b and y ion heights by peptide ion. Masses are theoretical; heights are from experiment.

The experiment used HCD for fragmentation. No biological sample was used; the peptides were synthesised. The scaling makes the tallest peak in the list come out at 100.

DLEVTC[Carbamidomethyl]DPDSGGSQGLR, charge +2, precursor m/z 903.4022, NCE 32
175.119[6] (y1)
229.118[54] (b2)
288.203[1] (y2)
345.224[6] (y3)
358.161[61] (b3)
457.229[10] (b4)
473.283[3] (y4)
487.239[4] (y10²⁺)
544.752[1] (y11²⁺)
558.277[6] (b5)
560.315[3] (y5)
617.337[4] (y6)
624.767[1] (y12²⁺)
674.358[9] (y7)
675.291[1] (y13²⁺)
718.308[1] (b6)
724.825[1] (y14²⁺)
761.390[30] (y8)
833.335[1] (b7)
876.417[5] (y9)
973.470[100] (y10)
1088.497[20] (y11)
1248.527[21] (y12)
1333.521[1] (b13)
1349.575[35] (y13)
1448.643[7] (y14)
1577.686[1] (y15)

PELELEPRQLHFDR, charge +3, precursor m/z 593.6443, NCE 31
175.119[20] (y1)
227.103[43] (b2)
340.187[9] (b3)
437.214[2] (y3)
469.229[6] (b4)
534.789[56] (y8²⁺)
574.273[2] (y4)
582.313[3] (b5)
599.310[7] (y9²⁺)
655.852[25] (y10²⁺)
687.357[1] (y5)
711.356[5] (b6)
720.373[33] (y11²⁺)
776.915[100] (y12²⁺)
802.907[2] (b13²⁺)
815.416[3] (y6)
841.436[67] (y13²⁺)

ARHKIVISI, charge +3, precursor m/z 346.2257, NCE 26
132.102[100] (y1)
183.106[2] (b3²⁺)
219.134[50] (y2)
228.146[9] (b2)
247.153[14] (b4²⁺)
303.695[37] (b5²⁺)
353.230[57] (b6²⁺)
365.204[14] (b3)
409.772[51] (b7²⁺)
431.286[6] (y4)
453.288[72] (b8²⁺)
493.299[16] (b4)
606.383[26] (b5)
705.452[25] (b6)